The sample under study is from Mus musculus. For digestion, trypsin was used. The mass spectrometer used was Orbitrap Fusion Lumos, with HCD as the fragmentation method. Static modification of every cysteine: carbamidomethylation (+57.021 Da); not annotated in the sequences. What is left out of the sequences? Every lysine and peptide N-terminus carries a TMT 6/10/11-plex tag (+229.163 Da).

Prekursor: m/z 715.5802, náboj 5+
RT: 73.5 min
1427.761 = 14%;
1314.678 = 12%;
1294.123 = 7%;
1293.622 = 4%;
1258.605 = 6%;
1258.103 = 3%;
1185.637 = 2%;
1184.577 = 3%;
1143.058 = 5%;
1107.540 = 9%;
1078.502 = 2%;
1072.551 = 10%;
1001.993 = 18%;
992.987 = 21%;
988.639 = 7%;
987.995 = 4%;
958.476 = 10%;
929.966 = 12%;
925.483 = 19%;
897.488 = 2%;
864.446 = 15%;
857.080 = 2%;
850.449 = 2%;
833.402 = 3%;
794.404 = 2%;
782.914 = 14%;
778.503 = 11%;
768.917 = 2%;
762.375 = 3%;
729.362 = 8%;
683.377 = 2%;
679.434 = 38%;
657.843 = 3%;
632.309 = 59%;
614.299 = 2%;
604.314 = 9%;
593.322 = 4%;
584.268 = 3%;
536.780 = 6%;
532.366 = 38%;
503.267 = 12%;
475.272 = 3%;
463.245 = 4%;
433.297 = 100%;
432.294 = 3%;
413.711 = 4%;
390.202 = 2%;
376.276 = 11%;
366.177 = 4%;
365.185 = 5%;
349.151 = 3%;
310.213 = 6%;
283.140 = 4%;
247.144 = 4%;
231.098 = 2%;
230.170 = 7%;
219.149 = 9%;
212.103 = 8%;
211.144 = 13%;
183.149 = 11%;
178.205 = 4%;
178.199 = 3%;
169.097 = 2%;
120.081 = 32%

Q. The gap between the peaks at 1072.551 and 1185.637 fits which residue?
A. Observed difference: 113.086. Matching residue: leucine or isoleucine (L/I). Residue mass: 113.084.

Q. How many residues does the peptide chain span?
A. Length: 29 residues.

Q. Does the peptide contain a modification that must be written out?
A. No, none.

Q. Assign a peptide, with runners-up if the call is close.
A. GSEEPPVFLEIHYMGSPNATEAPLVFVGK, 99%

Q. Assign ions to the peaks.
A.
376.276,y1
433.297,y2
532.366,y3
679.434,y4
778.503,y5
988.639,y7
503.267,b3
632.309,b4
729.362,b5
925.483,b7
1072.551,b8
1185.637,b9
1314.678,b10
1427.761,b11
782.914,b12++
864.446,b13++
929.966,b14++
958.476,b15++
1001.993,b16++
1107.540,b18++
1143.058,b19++
1258.103,b21++
1293.622,b22++
614.299,b4-H2O
992.987,b16-H2O++
1184.577,b20-H2O++
475.272,a3
604.314,a4
897.488,a7
169.097,internal-AP
183.149,internal-PL-CO
211.144,internal-PL
212.103,internal-PN
219.149,internal-VF-CO
231.098,internal-TE
247.144,internal-VF
283.140,internal-PNA
310.213,internal-PLV
390.202,internal-FLE
584.268,internal-PNATEA
683.377,internal-PPVFLE
120.081,imm(F)
230.170,intact tag
1258.605,b21++ M+1
1294.123,b22++ M+1

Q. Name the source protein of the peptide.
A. Cytosol aminopeptidase (Lap3, Q9CPY7), residues 254 to 282.

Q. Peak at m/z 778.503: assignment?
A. That peak, m/z 778.503, is y5: the last 5 residues (VFVGK), charge 1+.

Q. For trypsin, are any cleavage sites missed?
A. No.